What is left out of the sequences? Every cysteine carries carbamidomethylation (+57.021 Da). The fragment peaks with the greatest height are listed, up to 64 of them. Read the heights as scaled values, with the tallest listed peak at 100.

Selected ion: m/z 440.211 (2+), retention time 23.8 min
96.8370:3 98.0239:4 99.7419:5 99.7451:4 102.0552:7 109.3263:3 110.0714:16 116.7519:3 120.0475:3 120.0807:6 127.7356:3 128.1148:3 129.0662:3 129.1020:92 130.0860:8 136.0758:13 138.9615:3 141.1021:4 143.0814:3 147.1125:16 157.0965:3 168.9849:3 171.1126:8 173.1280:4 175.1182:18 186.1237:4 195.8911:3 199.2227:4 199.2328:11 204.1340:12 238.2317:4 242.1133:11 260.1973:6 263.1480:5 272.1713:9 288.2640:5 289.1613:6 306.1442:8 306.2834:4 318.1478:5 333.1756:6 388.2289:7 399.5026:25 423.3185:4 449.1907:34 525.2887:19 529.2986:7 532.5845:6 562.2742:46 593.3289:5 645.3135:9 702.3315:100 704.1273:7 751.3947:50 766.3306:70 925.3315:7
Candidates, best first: {"IGM[Oxidation]LCNR": "99%"}
Mods: oxidation on M3; Formula: C34H62N12O11S2; Monoisotopic mass: 878.4102 Da; Bond coverage: 6 of 6; Observed mass: 878.407 Da; Residues the ladder does not order: none
Marked peaks:
175.1182	y1
289.1613	y2
449.1907	y3
562.2742	y4
766.3306	y6
171.1126	b2
318.1478	b3
645.3135	y5-CH4SO
702.3315	y6-CH4SO

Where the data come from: The sample was prepared from Schistosoma mansoni. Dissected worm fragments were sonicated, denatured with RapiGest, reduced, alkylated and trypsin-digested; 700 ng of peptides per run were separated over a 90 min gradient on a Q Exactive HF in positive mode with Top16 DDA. Conditions of this sample: material: esophageal fragment of adult worm; time: adult, 45 days after mouse infection. Protease for the digest: trypsin. Note that the instrument was Q Exactive HF.